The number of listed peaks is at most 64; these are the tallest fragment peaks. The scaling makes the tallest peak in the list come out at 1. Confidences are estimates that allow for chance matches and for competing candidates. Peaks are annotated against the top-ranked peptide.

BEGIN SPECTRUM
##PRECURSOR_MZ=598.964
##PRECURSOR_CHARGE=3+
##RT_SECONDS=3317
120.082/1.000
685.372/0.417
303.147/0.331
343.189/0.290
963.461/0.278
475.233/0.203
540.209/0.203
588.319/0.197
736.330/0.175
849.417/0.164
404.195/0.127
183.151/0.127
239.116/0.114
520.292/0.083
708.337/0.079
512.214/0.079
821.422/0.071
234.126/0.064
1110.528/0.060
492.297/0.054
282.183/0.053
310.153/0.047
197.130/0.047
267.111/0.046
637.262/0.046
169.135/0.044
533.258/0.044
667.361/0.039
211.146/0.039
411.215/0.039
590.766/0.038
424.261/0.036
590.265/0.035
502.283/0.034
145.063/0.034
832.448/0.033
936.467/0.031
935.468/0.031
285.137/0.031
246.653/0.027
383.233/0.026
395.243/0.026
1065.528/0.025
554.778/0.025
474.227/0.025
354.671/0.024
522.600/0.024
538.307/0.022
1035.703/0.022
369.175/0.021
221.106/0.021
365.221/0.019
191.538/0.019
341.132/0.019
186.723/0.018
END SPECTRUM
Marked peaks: 120.082 -> F immonium; 145.063 -> b2; 169.135 -> internal-PV-CO; 183.151 -> internal-PL-CO; 197.130 -> internal-PV; 211.146 -> internal-PL; 221.106 -> internal-TH-H2O; 239.116 -> internal-TH; 267.111 -> internal-EH; 282.183 -> internal-PLA; 285.137 -> y2-H2O; 303.147 -> y2; 310.153 -> internal-ATH; 343.189 -> y6++; 383.233 -> internal-PLAT; 404.195 -> y3; 424.261 -> internal-PVIN; 475.233 -> y4; 512.214 -> a5; 520.292 -> internal-PLATH; 540.209 -> b5; 588.319 -> y5; 637.262 -> b6; 667.361 -> y6-H2O; 685.372 -> y6; 708.337 -> a7; 736.330 -> b7; 821.422 -> a8; 832.448 -> y7; 849.417 -> b8; 935.468 -> a9; 936.467 -> a9 iso1; 963.461 -> b9; 1110.528 -> b10
Matches: {"GSEEHPVINFPLATHF": "very high, 99%"}
Mods: none
Formula: C83H119N21O24
Explained intensity: 88%
Bond coverage: 11 of 15
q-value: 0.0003
Protein's organism: Trichoplusia ni
Specificity: one end was not made by the enzyme

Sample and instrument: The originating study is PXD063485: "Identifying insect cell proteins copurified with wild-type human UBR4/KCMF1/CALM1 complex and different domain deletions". Sample origin: Trichoplusia ni. Conditions of this sample: strain: High Five cells; material: purified recombinant human UBR4/KCMF1/CALM1 complex with copurified insect proteins; extract: HisTrap affinity and size-exclusion purification. The digestion used trypsin. The instrument in this experiment was Orbitrap Exploris 480; ions were fragmented by HCD.